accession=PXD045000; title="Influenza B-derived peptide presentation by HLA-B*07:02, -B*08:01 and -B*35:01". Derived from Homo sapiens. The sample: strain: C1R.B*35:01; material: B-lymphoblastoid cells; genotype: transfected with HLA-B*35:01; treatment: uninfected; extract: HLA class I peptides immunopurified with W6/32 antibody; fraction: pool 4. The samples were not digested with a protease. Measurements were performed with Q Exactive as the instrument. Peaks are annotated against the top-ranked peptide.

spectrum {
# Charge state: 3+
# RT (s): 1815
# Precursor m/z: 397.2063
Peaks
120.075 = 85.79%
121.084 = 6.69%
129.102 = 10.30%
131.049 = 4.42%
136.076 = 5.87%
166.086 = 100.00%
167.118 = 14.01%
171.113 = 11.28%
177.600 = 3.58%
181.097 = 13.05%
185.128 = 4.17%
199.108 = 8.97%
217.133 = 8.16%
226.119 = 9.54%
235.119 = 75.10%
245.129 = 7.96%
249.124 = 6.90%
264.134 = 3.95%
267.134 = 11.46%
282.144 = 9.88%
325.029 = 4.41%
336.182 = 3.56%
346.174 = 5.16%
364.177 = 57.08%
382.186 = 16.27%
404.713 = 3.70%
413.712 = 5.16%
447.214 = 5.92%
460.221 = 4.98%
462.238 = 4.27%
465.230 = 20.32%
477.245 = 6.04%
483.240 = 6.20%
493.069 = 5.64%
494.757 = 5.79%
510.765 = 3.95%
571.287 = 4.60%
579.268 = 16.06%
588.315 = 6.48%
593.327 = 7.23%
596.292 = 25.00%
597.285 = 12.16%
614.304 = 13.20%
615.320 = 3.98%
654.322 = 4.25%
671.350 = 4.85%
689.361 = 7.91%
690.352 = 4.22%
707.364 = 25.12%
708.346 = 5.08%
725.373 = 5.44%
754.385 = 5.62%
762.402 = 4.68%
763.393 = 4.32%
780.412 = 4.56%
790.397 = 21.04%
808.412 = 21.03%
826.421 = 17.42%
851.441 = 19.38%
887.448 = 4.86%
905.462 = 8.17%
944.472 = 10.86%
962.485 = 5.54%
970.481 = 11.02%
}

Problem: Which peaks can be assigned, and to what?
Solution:
mz,ion
166.086,y1 +F
267.134,y2 +T
465.230,y4 +PT
593.327,y5 +K
707.364,y6 +N
808.412,y7 +T
404.713,y7++
235.119,b2 +HP
382.186,b3 +F
483.240,b4 +T
597.285,b5 +N
725.373,b6 +K
462.238,b8++ +PT
249.124,y2-H2O
689.361,y6-H2O
690.352,y6-NH3
790.397,y7-H2O
364.177,b3-H2O
579.268,b5-H2O
708.346,b6-NH3
905.462,b8-H2O
171.113,internal PT-CO
181.097,internal PT-H2O
199.108,internal PT
217.133,internal PF-CO
245.129,internal PF
346.174,internal PFT
460.221,internal PFTN
588.315,internal PFTNK

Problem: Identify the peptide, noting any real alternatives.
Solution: HPFTNKPTTF (0.99)

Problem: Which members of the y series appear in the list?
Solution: y1, y2, y4, y5, y6 and y7.

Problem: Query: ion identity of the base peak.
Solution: The peak at m/z 166.086 is the ion y1, which here means the last residue (F), charge 1+.

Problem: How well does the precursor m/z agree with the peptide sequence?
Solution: The error is +3.6 ppm, given a calculated m/z of 397.2049.

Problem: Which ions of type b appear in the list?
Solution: b2, b3, b4, b5, b6 and b8.